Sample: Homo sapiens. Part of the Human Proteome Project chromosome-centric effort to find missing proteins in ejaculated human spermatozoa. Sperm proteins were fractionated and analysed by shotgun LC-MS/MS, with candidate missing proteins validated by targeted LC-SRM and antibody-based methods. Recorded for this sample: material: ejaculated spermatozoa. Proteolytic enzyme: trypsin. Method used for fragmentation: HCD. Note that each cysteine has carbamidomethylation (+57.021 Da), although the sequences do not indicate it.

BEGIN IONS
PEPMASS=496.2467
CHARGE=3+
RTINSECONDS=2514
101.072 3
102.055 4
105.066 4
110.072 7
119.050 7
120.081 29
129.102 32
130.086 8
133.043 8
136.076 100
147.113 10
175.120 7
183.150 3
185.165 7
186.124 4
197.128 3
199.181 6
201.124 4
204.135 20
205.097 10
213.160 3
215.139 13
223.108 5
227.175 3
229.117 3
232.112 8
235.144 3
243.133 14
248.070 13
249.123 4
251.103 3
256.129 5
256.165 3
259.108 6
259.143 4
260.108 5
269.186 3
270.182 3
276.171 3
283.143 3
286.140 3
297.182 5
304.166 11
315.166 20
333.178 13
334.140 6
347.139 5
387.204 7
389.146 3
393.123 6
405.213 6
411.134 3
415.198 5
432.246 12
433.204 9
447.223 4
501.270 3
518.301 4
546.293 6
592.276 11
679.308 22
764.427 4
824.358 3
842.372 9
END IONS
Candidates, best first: {"IEFGVVYSCVEGK": "99%"}
Calculated mass: 1485.7174 Da
Precursor error: +0.6 ppm
Explained intensity: 78%
Protein's organism: Homo sapiens
Order not fixed by the main ion series: I1-E2, F3-G4
Fragment annotation:
102.055: Imm-E
120.081: Imm-F
129.102: y1-H2O
130.086: y1-NH3
133.043: Imm-C(cam)
136.076: Imm-Y
147.113: y1
186.124: y2-H2O
201.124: internal-VE-CO
204.135: y2
205.097: internal-FG
215.139: a2
223.108: internal-YS-CO
229.117: internal-VE
232.112: internal-CV-CO
243.133: b2
248.070: internal-SC
251.103: internal-YS
256.165: internal-GVV
260.108: internal-CV
286.140: internal-VEG
304.166: internal-FGV
315.166: y3-H2O
333.178: y3
334.140: internal-EFG
347.139: internal-SCV
389.146: internal-CVE
393.123: internal-YSC-H2O
411.134: internal-YSC
432.246: y4
447.223: b4
518.301: a5
546.293: b5
592.276: y5
679.308: y6
824.358: y7-H2O
842.372: y7